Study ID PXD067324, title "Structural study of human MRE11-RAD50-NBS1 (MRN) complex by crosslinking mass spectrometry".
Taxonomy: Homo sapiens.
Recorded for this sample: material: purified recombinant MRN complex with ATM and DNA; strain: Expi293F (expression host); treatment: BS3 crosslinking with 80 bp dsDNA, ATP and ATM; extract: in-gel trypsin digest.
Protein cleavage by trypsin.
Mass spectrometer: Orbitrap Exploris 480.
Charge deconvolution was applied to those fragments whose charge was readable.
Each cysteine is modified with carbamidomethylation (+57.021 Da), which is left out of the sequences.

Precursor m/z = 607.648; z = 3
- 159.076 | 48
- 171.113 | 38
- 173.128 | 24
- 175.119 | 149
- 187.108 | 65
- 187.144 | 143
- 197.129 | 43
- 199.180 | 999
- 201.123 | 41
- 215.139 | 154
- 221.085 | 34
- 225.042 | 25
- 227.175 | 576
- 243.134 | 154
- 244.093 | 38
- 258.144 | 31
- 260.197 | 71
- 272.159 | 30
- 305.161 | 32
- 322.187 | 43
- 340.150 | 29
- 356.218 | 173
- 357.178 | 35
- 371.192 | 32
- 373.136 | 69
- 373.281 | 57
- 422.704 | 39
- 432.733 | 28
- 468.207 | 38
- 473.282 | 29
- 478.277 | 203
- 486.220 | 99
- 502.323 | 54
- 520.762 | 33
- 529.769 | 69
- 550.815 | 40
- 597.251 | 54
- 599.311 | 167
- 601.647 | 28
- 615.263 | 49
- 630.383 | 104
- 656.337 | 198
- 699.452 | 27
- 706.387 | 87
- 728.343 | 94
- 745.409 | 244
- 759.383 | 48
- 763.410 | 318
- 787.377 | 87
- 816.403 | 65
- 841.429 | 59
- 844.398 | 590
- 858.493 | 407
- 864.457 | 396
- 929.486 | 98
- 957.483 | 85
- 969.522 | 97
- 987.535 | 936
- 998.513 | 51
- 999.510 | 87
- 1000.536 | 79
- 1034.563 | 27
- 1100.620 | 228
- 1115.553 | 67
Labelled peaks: 175.119 y1, 258.144 internal TGV, 272.159 internal GIT, 305.161 y2-NH3, 322.187 y2, 422.704 b8 2+, 432.733 y8 2+, 478.277 y4, 520.762 b10-H2O 2+, 529.769 b10 2+, 599.311 b5, 601.647 prec-H2O 3+, 656.337 b6, 706.387 y6, 759.383 a7, 763.410 y7, 787.377 b7, 816.403 a8, 844.398 b8, 864.457 y8, 929.486 a9, 957.483 b9, 1034.563 y10, 1115.553 b11
Assignment: RDIVDGMGITGVEGVFR
Match confidence: confident
Alternatives: none
Modified residues: none
Protein match: Serine-protein kinase ATM (ATM, Q13315)
Residues: 2912-2928
Protein's organism: Homo sapiens
Observed mass: 1819.922 Da
Specificity: one end was not made by the enzyme
Residues the ladder does not order: R1-D5, V12-E13, G14-V15